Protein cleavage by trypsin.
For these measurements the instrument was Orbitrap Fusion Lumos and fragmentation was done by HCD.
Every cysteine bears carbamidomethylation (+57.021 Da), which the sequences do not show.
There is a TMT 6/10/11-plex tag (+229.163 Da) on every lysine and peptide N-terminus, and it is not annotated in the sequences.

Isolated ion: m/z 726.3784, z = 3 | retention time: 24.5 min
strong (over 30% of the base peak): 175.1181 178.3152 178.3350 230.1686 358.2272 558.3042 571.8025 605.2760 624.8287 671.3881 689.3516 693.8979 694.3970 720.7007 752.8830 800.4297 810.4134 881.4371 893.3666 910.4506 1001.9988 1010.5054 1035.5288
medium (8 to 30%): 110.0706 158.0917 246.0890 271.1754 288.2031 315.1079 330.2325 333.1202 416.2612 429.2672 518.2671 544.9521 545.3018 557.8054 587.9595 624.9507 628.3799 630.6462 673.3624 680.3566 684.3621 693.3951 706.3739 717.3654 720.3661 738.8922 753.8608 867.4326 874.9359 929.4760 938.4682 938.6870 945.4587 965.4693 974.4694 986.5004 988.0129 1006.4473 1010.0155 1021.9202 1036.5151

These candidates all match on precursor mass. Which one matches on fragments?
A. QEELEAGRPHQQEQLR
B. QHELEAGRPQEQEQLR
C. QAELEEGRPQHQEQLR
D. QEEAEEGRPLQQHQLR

Final answer: C, QAELEEGRPQHQEQLR. The counts of b and y ions that match are 18 for A, 11 for B, 27 for C and 8 for D.

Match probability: 0.99
Fragment ions: 110.0706 = imm. H; 158.0917 = y1-NH3; 175.1181 = y1; 230.1686 = tag ion; 271.1754 = y2-NH3; 288.2031 = y2; 330.2325 = a1; 358.2272 = b1; 416.2612 = y3; 429.2672 = b2; 518.2671 = y8++; 545.3018 = y4; 558.3042 = b3; 571.8025 = b8++; 624.8287 = y10++; 671.3881 = b4; 673.3624 = y5; 680.3566 = y11-H2O++; 684.3621 = b10++; 689.3516 = y11++; 720.3661 = parent-H2O+++; 720.7007 = parent-NH3+++; 752.8830 = b11++; 753.8608 = y12++; 800.4297 = b5; 810.4134 = y6; 874.9359 = y14++; 881.4371 = b13++; 910.4506 = y15++; 929.4760 = b6; 938.4682 = y7; 945.4587 = b14++; 986.5004 = b7; 1001.9988 = b15++; 1035.5288 = y8